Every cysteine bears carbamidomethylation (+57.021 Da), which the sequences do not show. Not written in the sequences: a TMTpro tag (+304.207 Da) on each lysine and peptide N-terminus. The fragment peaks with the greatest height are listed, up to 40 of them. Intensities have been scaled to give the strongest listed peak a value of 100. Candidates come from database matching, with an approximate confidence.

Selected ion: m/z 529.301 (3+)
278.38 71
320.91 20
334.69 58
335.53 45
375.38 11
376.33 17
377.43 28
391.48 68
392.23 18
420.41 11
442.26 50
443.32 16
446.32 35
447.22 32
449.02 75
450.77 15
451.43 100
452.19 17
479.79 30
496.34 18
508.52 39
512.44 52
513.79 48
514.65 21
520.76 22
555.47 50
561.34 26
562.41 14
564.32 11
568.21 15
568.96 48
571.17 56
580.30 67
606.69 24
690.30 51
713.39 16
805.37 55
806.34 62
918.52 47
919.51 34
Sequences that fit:
#1 HLLLDEDALSR, probability 99%
Molecular formula: C63[13C]7H117N17[15N]2O22
Monoisotopic mass: 1584.8796 Da
Measured neutral mass: 1584.881 Da
Labelled peaks:
m/z 375.38: y3+
m/z 446.32: y4+
m/z 561.34: y5+
m/z 690.30: y6+
m/z 805.37: y7+
m/z 918.52: y8+
m/z 442.26: b1+
m/z 555.47: b2+
m/z 278.38: b2++
m/z 334.69: b3++
m/z 391.48: b4++
m/z 449.02: b5++
m/z 513.79: b6++
m/z 571.17: b7++
m/z 606.69: b8++
m/z 450.77: y8-H2O++
m/z 443.32: b1+ 13C
m/z 919.51: y8+ 13C

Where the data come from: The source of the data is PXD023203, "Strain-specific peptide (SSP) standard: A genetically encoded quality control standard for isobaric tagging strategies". The sample comes from Mus musculus. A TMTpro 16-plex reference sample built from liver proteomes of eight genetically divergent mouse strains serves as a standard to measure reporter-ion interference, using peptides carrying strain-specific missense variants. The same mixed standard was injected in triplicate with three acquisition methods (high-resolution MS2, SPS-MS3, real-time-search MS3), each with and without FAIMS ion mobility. Digestion enzyme: trypsin. The mass spectrometer used was Orbitrap Eclipse, with CID as the fragmentation method. Expect fragment mass errors of up to 0.5 m/z.